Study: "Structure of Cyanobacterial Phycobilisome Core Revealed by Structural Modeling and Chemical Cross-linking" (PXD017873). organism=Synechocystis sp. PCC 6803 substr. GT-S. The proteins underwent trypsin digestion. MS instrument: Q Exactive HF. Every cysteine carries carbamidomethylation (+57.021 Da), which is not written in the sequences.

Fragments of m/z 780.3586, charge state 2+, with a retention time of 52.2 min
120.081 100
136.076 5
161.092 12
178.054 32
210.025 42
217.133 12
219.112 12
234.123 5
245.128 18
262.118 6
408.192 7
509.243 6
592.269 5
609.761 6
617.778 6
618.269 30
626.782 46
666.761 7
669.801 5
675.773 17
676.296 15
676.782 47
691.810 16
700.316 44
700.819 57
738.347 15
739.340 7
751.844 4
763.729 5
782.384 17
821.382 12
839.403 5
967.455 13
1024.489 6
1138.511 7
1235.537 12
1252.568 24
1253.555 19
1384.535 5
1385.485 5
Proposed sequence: FPYTTQTQGNNFAA - 98%
PTMs: none | Molecular formula: C70H98N18O23 | Explained intensity: 36% | Cleavages seen: 10 of 13 | From protein: C-phycocyanin alpha subunit (cpcA, Q54715) | Precursor neutral mass: 1558.703 Da | Residues the ladder does not order: F1-P2, T5-Q6
Peak labels:
120.081 100 imm(F)
136.076 5 imm(Y)
161.092 12 y(2)
178.054 32 unassigned
210.025 42 unassigned
217.133 12 a(2)
219.112 12 unassigned
234.123 5 unassigned
245.128 18 b(2)
262.118 6 unassigned
408.192 7 b(3)
509.243 6 b(4)
592.269 5 b(5)-H2O
609.761 6 unassigned
617.778 6 unassigned
618.269 30 unassigned
626.782 46 unassigned
666.761 7 unassigned
669.801 5 unassigned
675.773 17 unassigned
676.296 15 unassigned
676.782 47 unassigned
691.810 16 unassigned
700.316 44 unassigned
700.819 57 unassigned
738.347 15 b(6)
739.340 7 unassigned
751.844 4 unassigned
763.729 5 unassigned
782.384 17 unassigned
821.382 12 b(7)-H2O
839.403 5 b(7)
967.455 13 b(8)
1024.489 6 b(9)
1138.511 7 b(10)
1235.537 12 b(11)-NH3
1252.568 24 b(11)
1253.555 19 unassigned
1384.535 5 unassigned
1385.485 5 unassigned